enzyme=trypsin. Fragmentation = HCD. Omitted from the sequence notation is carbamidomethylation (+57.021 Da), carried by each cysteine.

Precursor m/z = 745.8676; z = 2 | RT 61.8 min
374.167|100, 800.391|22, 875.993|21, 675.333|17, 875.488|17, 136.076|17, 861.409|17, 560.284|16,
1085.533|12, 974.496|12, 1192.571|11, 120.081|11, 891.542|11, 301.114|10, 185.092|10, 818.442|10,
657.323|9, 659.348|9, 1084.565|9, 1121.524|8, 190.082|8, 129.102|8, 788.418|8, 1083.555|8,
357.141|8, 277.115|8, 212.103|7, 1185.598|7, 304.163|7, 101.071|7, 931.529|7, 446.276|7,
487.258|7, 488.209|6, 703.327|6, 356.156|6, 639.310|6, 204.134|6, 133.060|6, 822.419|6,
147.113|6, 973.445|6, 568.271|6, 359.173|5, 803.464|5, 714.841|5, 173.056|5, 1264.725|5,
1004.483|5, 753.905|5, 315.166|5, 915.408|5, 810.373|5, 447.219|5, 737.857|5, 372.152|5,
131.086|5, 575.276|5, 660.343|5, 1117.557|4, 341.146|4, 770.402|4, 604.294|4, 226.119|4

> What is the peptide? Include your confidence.
SGVSTATAITDIPSGN, confident

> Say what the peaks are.
y4+ 374.167 | b8+ 675.333 | b8-H2O+ 657.323 | y2+ 190.082 | b9+ 788.418 | y4-NH3+ 357.141 | y3+ 277.115 | y5+ 487.258 | y7+ 703.327 | y4-H2O+ 356.156 | y1+ 133.060 | y2-NH3+ 173.056 | b11+ 1004.483 | b12+ 1117.557 | b9-H2O+ 770.402 | b7+ 604.294 | b3-H2O+ 226.119